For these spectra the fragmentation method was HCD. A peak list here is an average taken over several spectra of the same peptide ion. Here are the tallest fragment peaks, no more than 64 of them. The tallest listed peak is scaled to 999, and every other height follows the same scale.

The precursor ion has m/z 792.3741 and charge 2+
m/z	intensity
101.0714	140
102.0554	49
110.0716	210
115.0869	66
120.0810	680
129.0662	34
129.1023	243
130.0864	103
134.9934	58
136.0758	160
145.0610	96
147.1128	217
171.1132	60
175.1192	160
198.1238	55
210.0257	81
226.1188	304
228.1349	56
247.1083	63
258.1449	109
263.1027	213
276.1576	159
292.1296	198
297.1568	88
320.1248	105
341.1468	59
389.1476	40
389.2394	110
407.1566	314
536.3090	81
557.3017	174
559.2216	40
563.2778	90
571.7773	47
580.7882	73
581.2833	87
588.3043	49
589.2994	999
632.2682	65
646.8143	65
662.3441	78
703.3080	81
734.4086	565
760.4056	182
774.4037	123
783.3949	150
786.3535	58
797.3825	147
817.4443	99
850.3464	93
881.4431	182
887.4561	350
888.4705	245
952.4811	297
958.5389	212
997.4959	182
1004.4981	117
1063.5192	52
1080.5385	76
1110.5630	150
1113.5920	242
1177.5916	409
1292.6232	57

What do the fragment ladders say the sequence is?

Precursor m/z 792.3741 at 2+ works out to 1582.734 Da neutral mass.

y series | from C-terminus | start H2O + H+ (19.018):
y1 147.1128: +128.0950 = K
y2 276.1576: +129.0448 = E
y3 389.2394: +113.0818 = L/I
y4 536.3090: +147.0696 = F
y6 734.4086: +198.0996 = a gap, perhaps P + T
y7 881.4431: +147.0345 = M(+15.99)
y8 952.4811: +71.0380 = A
y9 1080.5385: +128.0574 = Q
y10 1177.5916: +97.0531 = P
y11 1292.6232: +115.0316 = D
Step from the last y ion to MH+: 291.12 = a gap, perhaps Q + Y

b ions, from the N-terminus, starting at a proton (1.007):
b2 145.0610: +144.0537 = a gap, perhaps G + S
b3 292.1296: +147.0686 = F
b4 407.1566: +115.0270 = D
b6 632.2682: +225.1116 = a gap, perhaps P + Q
b7 703.3080: +71.0398 = A
b8 850.3464: +147.0384 = M(+15.99)

Partial sequence: {144.0537}FDPQAM[Oxidation]{198.0996}FLEK. L stands for leucine or isoleucine, which have the same mass.

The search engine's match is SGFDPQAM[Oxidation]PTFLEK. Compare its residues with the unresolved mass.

SG weighs 144.053, for the gap of 144.0537.
PT weighs 198.100, for the gap of 198.0996.
Whole peptide: calculated 1582.734 Da, measured 1582.734.

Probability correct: 99%
Peaks accounted for: 147.1128 -> y1 | 276.1576 -> y2 | 389.2394 -> y3 | 536.3090 -> y4 | 734.4086 -> y6 | 881.4431 -> y7 | 952.4811 -> y8 | 1080.5385 -> y9 | 1177.5916 -> y10 | 589.2994 -> y10^2 | 1292.6232 -> y11 | 646.8143 -> y11^2 | 145.0610 -> b2 | 292.1296 -> b3 | 407.1566 -> b4 | 632.2682 -> b6 | 703.3080 -> b7 | 850.3464 -> b8 | 129.1023 -> y1-H2O | 130.0864 -> y1-NH3 | 258.1449 -> y2-H2O | 817.4443 -> y7-CH4SO | 1063.5192 -> y9-NH3 | 1113.5920 -> y10-CH4SO | 557.3017 -> y10-CH4SO^2 | 580.7882 -> y10-NH3^2 | 389.1476 -> b4-H2O | 786.3535 -> b8-CH4SO | 198.1238 -> internal-PQ-CO | 226.1188 -> internal-PQ | 263.1027 -> internal-FD | 297.1568 -> internal-PQA | 320.1248 -> internal-GFD | 341.1468 -> internal-DPQ | 588.3043 -> internal-PTFLE | 101.0714 -> Q immonium | 102.0554 -> E immonium | 120.0810 -> F immonium | 581.2833 -> y10-NH3^2+i